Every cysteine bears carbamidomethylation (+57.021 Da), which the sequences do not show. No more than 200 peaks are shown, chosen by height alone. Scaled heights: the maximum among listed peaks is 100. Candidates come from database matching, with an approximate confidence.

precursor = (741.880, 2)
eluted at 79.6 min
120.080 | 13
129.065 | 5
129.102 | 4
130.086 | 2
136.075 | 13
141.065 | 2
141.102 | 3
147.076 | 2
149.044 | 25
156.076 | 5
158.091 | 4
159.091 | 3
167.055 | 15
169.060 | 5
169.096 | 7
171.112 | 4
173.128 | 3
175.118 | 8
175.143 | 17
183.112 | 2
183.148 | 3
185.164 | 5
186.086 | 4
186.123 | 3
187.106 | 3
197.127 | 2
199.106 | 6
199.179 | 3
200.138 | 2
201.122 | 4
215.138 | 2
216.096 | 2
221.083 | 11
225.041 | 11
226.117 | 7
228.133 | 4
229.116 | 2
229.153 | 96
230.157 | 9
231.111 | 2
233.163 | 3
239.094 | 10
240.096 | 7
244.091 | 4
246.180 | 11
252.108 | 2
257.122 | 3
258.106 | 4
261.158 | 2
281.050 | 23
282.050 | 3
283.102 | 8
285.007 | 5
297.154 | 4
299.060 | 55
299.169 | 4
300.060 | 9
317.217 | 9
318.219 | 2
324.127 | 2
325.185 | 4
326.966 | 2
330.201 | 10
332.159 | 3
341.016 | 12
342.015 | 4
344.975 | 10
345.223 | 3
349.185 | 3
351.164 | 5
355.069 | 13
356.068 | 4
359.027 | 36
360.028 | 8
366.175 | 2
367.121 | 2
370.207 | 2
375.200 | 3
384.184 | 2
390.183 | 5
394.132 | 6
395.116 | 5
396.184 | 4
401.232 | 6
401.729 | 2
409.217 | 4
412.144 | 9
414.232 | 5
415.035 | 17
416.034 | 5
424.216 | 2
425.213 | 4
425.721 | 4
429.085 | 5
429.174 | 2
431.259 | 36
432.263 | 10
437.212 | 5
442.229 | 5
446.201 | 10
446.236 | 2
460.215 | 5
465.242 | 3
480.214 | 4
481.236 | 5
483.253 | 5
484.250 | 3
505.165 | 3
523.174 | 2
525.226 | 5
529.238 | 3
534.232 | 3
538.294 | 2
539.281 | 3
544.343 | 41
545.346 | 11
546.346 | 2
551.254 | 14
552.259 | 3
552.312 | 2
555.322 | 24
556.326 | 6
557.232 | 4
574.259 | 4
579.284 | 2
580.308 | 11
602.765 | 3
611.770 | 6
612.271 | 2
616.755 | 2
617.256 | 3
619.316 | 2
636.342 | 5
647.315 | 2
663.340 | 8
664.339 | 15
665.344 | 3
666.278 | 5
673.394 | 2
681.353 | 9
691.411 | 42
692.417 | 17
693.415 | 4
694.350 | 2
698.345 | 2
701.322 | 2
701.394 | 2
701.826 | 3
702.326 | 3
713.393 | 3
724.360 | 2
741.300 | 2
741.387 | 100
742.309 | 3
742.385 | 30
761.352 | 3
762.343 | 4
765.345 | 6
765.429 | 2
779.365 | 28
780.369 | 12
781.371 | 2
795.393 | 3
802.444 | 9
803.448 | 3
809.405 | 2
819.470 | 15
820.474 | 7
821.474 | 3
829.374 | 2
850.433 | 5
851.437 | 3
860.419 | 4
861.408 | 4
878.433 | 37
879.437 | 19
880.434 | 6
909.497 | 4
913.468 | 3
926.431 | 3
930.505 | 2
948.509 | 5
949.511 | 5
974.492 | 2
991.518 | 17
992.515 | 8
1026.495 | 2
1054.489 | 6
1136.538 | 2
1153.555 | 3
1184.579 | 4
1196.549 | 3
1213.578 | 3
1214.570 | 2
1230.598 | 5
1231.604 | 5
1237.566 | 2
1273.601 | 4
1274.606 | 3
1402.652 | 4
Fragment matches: 229.153 -> y2 +PL, 330.201 -> y3 +T, 909.497 -> y9, 129.065 -> b2 +GA, 226.117 -> b3 +P, 297.154 -> b4 +A, 460.215 -> b5 +Y, 574.259 -> b6 +N, 829.374 -> b9 +PTG, 926.431 -> b10 +P, 1054.489 -> b11 +Q, 1153.555 -> b12 +V, 557.232 -> b6-NH3, 1136.538 -> b12-NH3, 1237.566 -> b13-NH3, 1026.495 -> a11, 136.075 -> immonium Y, 230.157 -> y2 isotope
First choice: GAPAYNPTGPQVTPL
Reliability: confident
Modifications: none
Share of listed intensity explained: 12%
Measured neutral mass: 1481.745 Da
Cleavage: one end was not made by the enzyme
Residues the ladder does not order: G1-A2, P7-G9, P14-L15

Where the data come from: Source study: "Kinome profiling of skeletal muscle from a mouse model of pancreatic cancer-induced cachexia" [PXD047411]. Sample origin: Mus musculus. Sample details: strain: C57BL/6J; material: quadriceps muscle; extract: multiplexed kinase inhibitor bead enrichment. Digestion of the proteins employed trypsin. Fragmentation: HCD; instrument: Q Exactive HF.